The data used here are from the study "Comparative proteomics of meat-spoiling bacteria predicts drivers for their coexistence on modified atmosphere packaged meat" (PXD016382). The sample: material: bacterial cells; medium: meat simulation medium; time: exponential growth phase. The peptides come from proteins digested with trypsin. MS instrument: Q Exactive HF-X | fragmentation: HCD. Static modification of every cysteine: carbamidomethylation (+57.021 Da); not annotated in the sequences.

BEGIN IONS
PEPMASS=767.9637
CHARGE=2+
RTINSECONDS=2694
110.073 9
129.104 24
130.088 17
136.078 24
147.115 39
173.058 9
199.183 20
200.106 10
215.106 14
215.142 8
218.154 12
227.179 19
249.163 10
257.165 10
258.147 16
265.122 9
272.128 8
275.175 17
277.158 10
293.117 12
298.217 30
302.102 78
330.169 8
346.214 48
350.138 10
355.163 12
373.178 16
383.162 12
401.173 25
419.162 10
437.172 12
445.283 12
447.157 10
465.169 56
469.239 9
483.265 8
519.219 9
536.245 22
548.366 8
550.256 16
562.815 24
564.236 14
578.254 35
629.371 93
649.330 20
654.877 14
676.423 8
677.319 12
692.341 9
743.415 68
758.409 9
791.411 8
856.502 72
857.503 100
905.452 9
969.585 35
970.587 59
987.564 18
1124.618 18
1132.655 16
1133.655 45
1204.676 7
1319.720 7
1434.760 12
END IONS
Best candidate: LIALHQITQGELAK [0.99]
Modified residues: none; Chemical formula: C69H119N19O20; Monoisotopic mass: 1533.8879 Da; Precursor error: +16.3 ppm; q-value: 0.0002; From protein: DNA-binding protein Spo0J-like (noc, A0A1D2JYU8); Position in protein: 139-152; Species: Brochothrix thermosphacta; Order taken from the database: I7-E11
Fragment matches: 110.073 immonium H; 129.104 y1-H2O; 130.088 y1-NH3; 147.115 y1; 199.183 a2; 218.154 y2; 227.179 b2; 298.217 b3; 548.366 b5; 562.815 y10++; 654.877 y12++; 676.423 b6; 987.564 y9; 1124.618 y10; 1204.676 b11